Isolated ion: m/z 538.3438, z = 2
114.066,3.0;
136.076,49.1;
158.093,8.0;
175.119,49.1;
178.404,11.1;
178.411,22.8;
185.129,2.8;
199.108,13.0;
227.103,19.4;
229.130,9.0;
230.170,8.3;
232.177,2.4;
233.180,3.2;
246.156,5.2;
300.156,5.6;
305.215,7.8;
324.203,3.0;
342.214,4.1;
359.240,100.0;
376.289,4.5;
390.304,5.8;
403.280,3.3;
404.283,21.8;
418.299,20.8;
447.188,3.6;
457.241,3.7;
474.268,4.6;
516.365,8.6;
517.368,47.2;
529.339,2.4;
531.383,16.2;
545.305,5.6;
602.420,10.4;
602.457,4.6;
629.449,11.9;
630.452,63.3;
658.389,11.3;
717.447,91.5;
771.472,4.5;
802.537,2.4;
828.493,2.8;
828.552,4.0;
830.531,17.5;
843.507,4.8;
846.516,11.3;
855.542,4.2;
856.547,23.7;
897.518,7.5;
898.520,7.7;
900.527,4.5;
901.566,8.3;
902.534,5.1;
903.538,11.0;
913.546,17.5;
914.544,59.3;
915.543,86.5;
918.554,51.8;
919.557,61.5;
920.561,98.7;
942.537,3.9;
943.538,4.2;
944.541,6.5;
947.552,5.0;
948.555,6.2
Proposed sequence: (tmtpro)-LLADLAR
Est. probability: 99%
Modified residues: a TMTpro tag on the N-terminus
Calculated mass: 1074.6722 Da
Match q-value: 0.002
From protein: NmrA-like family domain-containing protein 1 (NMRAL1, Q9HBL8)
Position in protein: 96-102
Neutral mass: 1074.673 Da
Assignments: y1-NH3 158.093 | y1 175.119 | y2-NH3 229.130 | y2 246.156 | internal LAD 300.156 | intact tag 305.215 | y3-NH3 342.214 | y3 359.240 | a1 390.304 | b1 418.299 | y4-NH3 457.241 | y4 474.268 | parent-H2O++ 529.339 | b2 531.383 | y5 545.305 | b3 602.420 | y6 658.389 | b4 717.447 | a5 802.537 | b5 830.531 | b6 901.566

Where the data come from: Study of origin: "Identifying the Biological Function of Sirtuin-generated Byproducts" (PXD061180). Taxon: Homo sapiens. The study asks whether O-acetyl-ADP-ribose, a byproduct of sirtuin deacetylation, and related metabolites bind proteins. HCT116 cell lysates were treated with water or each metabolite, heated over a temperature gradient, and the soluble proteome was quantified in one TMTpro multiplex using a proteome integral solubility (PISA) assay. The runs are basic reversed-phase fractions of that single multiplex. Experimental condition: strain: HCT116; material: cell lysate; extract: soluble fraction after 48-58 °C heat gradient; multiplexed treatments: water control, O-acetyl-ADP-ribose, ADP-ribose, nicotinamide, NAD, AMP (1 mM each). For digestion, trypsin was used. Which instrument and fragmentation? Orbitrap Fusion Lumos and HCD.